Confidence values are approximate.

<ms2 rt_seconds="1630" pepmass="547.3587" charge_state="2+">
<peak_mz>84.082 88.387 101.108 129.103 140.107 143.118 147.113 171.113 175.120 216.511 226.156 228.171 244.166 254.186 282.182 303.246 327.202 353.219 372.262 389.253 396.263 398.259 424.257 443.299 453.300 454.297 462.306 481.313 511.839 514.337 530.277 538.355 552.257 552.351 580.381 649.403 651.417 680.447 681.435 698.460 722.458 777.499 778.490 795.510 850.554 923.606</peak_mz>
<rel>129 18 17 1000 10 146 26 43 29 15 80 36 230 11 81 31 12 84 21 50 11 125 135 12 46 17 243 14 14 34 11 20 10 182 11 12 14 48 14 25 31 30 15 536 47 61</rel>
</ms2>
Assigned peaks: 84.082 = imm(K-NH3), 101.108 = imm(K), 129.103 = y1-H2O, 143.118 = a2, 147.113 = y1, 171.113 = b2, 226.156 = y2-H2O, 228.171 = VK internal, 244.166 = y2, 282.182 = b3-NH3, 327.202 = K[Propionyl]AA internal, 353.219 = b7-NH3²⁺, 372.262 = y3, 396.263 = b4, 398.259 = y7²⁺, 424.257 = PK[Propionyl]AA internal, 443.299 = y4, 462.306 = y8²⁺, 481.313 = KPK[Propionyl]A internal, 511.839 = y9²⁺, 514.337 = y5, 538.355 = prec-H2O²⁺, 552.351 = PK[Propionyl]AAK internal, 580.381 = b5, 649.403 = PK[Propionyl]AAKP internal, 651.417 = b6, 681.435 = y6-NH3, 698.460 = y6, 722.458 = b7, 778.490 = y7-NH3, 795.510 = y7, 850.554 = b8, 923.606 = y8
What it could be: {"AVKPK[Propionyl]AAKPK": "probable, 90%"}
PTMs: propionylation on K5 | Calculated mass: 1092.7019 Da | Mass error: +0.9 ppm | Share of listed intensity explained: 91% | Bonds covered: 9 of 9 | Measured neutral mass: 1092.703 Da

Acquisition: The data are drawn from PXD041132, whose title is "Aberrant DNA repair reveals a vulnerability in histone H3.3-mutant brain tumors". This one is from Homo sapiens. Sample details: strain: U2OS; material: cells (histone gel bands from total extract). Digestion: trypsin. The mass spectrometer used was Q Exactive HF, with HCD as the fragmentation method.